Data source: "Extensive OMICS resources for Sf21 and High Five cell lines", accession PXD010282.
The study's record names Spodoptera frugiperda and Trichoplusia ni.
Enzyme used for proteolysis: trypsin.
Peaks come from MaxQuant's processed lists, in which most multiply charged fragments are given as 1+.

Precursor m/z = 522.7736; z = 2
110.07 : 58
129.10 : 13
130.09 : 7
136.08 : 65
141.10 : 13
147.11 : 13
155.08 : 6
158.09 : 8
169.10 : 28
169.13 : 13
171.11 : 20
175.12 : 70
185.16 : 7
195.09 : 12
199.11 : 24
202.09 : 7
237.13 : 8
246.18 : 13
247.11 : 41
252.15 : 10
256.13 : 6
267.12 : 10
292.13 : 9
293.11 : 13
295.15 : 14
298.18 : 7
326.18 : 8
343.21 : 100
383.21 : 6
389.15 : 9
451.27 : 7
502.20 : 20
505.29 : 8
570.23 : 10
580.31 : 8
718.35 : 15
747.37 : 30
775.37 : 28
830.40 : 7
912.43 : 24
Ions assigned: 147.11 -> y1, 246.18 -> y2, 747.37 -> y7, 199.11 -> b2, 298.18 -> b3, 129.10 -> y1-H2O, 130.09 -> y1-NH3, 171.11 -> a2
Peptide matches:
1. TPVPASMDVK (high)
Modified residues: none
Molecular formula: C45H77N11O15S
Precursor mass error: +0.5 ppm
Neutral mass: 1043.533 Da
Stretches of unproven order: T1-P2, P4-D8